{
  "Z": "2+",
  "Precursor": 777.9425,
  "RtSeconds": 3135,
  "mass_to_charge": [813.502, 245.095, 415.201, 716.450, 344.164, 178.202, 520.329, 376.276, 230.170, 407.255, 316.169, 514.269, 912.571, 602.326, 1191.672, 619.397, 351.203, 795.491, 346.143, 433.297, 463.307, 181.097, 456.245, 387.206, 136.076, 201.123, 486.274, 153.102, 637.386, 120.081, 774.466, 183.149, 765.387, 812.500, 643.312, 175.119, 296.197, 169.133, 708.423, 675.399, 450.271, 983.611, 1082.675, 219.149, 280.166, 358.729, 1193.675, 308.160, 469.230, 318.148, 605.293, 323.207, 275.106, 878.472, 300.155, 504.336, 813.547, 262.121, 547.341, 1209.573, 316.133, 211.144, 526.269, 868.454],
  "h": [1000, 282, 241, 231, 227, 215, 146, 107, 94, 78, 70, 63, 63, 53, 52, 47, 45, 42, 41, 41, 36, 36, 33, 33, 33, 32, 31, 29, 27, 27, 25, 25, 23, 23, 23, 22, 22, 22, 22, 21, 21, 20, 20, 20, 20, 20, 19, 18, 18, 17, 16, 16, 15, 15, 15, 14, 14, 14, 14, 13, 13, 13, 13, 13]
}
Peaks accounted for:
376.276 → y1+ +K(+229.16)
463.307 → y2+ +S
520.329 → y3+ +G
619.397 → y4+ +V
716.450 → y5+ +P
813.502 → y6+ +P
407.255 → y6++
912.571 → y7+ +V
983.611 → y8+ +A
1082.675 → y9+ +V
643.312 → b6+
795.491 → y6-H2O+
308.160 → b3-H2O+
201.123 → a2+
245.095 → int(PM(+15.99))
318.148 → int(M(+15.99)VA)
344.164 → int(VPM(+15.99))
351.203 → int(PPVG)
415.201 → int(PM(+15.99)VA)
514.269 → int(PM(+15.99)VAV)
230.170 → intact tag
Ranked matches: {"EVPM(+15.99)VAVPPVGSK(+229.16)": "98%"}
Elemental formula: C67[13C]4H120N15[15N]O20S; Calculated monoisotopic mass: 1553.8690 Da; Cleavages seen: 9 of 12; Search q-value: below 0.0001; Taxon: Mus musculus

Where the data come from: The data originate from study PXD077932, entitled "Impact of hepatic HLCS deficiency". Species: Mus musculus. Conditions of this sample: run type: fraction series; material: liver; genotype: Hlcs floxed; time: 24 h fasted; tmt mix: eGFP-injected control and iCre-injected Hlcs liver knockout; fraction: 15. Digestion of the proteins employed trypsin. Peptides were fragmented with HCD and the spectra were recorded on Orbitrap Fusion Lumos.